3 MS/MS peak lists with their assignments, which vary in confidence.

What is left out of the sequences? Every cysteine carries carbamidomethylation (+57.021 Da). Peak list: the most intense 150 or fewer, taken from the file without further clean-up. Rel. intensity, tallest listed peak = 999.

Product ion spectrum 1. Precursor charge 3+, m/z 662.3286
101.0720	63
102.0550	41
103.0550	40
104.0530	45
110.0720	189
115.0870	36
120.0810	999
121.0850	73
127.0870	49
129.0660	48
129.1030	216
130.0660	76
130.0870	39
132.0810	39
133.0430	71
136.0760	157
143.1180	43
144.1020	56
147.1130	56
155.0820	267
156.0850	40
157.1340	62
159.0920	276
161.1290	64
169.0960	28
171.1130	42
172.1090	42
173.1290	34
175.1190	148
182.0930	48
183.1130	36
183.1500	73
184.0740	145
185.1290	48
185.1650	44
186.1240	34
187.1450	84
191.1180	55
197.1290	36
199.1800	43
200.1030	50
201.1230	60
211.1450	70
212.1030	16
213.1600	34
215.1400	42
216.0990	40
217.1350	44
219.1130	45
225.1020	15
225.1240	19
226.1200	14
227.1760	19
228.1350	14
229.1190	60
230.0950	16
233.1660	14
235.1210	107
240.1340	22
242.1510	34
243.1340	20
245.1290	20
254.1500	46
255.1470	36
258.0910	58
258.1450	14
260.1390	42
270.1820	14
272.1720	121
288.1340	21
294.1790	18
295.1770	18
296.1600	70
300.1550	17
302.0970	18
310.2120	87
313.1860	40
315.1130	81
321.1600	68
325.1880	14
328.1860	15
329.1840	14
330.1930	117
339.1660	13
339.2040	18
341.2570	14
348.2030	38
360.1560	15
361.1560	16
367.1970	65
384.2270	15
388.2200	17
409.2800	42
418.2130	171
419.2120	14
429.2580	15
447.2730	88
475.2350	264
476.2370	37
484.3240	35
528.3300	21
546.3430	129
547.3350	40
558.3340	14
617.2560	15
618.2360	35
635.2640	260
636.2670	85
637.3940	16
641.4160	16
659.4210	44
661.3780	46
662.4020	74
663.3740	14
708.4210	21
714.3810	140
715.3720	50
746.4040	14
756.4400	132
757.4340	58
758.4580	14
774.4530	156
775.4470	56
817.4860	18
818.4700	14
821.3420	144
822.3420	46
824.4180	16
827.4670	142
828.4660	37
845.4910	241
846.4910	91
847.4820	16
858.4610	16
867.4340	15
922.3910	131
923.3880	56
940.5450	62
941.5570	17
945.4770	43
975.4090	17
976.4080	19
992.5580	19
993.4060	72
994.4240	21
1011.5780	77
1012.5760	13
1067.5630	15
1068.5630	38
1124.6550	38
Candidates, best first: unidentified
Measured neutral mass: 1983.964 Da

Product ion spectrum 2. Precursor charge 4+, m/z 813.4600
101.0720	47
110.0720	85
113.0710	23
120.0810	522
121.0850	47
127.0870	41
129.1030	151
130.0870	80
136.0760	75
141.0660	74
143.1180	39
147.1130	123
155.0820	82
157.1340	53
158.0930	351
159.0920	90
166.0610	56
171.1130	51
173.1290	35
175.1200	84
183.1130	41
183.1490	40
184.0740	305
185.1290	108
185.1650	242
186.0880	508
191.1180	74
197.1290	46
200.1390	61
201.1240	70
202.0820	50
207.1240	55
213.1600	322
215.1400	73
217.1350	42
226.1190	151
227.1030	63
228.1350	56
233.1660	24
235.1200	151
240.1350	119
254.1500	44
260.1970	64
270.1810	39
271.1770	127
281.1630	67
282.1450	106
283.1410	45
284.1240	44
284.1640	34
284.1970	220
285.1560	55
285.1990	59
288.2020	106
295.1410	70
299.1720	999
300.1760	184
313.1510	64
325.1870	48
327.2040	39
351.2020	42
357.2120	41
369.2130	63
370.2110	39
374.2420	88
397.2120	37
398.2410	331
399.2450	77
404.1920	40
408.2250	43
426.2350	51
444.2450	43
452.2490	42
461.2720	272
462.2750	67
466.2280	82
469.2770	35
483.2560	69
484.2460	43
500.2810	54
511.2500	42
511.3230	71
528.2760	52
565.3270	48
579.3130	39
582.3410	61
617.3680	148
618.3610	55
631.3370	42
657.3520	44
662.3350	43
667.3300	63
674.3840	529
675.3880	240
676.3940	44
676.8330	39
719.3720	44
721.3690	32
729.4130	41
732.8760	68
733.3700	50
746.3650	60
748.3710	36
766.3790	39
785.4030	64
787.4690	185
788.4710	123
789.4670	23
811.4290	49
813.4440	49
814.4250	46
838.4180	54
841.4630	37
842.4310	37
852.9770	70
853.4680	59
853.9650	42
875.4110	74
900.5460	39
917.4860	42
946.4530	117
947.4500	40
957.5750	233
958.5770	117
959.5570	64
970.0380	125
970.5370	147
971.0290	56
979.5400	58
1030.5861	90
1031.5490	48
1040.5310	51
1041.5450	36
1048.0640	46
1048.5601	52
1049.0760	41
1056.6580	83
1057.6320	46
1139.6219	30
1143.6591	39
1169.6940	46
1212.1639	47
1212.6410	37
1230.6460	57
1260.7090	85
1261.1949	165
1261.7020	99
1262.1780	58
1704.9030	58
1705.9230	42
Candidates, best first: no confident match
Measured neutral mass: 3249.811 Da

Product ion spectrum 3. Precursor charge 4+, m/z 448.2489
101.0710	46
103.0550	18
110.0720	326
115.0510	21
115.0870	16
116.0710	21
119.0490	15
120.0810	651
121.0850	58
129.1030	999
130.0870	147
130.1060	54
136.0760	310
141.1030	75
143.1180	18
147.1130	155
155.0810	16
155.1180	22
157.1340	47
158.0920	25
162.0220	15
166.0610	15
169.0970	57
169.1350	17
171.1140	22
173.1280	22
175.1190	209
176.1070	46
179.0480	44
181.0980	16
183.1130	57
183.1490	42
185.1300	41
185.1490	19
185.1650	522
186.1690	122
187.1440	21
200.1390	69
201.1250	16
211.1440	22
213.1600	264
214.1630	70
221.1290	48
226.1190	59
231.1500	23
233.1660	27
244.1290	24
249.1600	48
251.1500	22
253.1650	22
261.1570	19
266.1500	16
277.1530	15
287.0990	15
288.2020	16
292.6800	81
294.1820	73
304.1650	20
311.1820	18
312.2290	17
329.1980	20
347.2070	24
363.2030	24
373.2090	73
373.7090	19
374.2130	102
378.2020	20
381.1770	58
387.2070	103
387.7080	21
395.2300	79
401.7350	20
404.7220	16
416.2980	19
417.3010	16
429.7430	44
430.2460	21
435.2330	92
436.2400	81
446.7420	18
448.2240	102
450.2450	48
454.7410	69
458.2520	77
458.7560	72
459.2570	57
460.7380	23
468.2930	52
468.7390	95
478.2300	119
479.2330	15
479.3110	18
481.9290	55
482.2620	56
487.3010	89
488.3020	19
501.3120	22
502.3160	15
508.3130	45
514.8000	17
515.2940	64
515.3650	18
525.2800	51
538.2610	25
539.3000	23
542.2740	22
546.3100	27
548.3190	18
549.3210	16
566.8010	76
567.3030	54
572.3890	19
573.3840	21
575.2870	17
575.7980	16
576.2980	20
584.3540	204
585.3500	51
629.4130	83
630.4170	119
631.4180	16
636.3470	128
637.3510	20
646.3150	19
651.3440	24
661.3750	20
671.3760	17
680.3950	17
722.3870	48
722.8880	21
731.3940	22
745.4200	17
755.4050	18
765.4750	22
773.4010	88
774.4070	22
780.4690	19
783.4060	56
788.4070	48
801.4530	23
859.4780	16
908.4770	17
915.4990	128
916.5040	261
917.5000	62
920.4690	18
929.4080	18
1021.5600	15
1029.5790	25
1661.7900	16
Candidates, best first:
* AKFPGRPVEHYLTFK (prob. 95%)
Measured neutral mass: 1788.966 Da
Residues whose order the peaks leave open: A1-K2, P4-R6, P7-E9
Fragment ions:
110.0720  immonium H
120.0810  immonium F
121.0850  immonium F iso1
129.1030  y1-18
130.0870  y1-17
130.1060  y1-18 iso1
136.0760  immonium Y
147.1130  y1
183.1130  b2-17
200.1390  b2
277.1530  y2-17
294.1820  y2
311.1820  internal PGR
329.1980  b6(2+)
347.2070  b3
378.2020  y3-17
395.2300  y3
404.7220  y6(2+)
430.2460  internal KFPG
458.2520  internal FPGR
481.9290  y12(3+)
482.2620  y12(3+) iso1
508.3130  y4
636.3470  y10-18(2+)
671.3760  y5
722.3870  y12(2+)
722.8880  y12(2+) iso1

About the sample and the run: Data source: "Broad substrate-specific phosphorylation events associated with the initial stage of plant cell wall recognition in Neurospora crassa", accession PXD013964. The specimen is from Neurospora crassa. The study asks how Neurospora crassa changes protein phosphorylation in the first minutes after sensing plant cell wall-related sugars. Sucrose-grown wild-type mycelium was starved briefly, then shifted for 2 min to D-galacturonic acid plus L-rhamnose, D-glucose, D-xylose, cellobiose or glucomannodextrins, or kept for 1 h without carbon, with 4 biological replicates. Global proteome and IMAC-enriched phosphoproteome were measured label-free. enzyme=trypsin. Data were collected on Q Exactive.